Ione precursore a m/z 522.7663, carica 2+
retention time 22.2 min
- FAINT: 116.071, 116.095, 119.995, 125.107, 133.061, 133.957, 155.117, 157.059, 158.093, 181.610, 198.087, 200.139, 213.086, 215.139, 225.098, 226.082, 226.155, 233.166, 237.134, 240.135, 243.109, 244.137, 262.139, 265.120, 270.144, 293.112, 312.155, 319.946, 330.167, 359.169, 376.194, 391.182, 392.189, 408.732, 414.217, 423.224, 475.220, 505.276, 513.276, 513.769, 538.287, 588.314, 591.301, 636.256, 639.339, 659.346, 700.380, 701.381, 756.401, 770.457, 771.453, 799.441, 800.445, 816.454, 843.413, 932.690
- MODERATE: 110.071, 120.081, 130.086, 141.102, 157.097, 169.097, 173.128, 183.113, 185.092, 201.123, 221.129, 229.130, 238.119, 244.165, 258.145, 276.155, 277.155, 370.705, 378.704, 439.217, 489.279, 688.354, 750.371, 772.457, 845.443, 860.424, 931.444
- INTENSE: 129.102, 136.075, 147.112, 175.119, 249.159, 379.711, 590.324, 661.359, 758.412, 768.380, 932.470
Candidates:
1) LYETVYEK 99%
Precursor error: +0.5 ppm; Bonds covered: 7 of 7; Order taken from the database: none
Fragment ions: 129.10 y1-H2O | 130.09 y1-NH3 | 136.08 imm. Y | 147.11 y1 | 249.16 a2 | 258.15 y2-H2O | 276.16 y2 | 277.16 b2 | 312.16 ETV-H2O internal | 330.17 ETV internal | 439.22 y3 | 513.77 p-H2O 2+ | 538.29 y4 | 639.34 y5 | 750.37 y6-H2O | 768.38 y6 | 931.44 y7
Likely interfering peptide: LSSPATLNSR [z=2] - 175.12 y1 | 201.12 b2 | 376.19 y3 | 489.28 y4 | 590.32 y5 | 661.36 y6 | 758.41 y7 | 845.44 y8

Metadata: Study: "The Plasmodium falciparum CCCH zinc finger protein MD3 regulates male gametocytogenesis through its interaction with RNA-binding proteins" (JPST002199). Recorded for this sample: organism: Plasmodium falciparum. Digestion: trypsin. MS2 fragmentation method: HCD.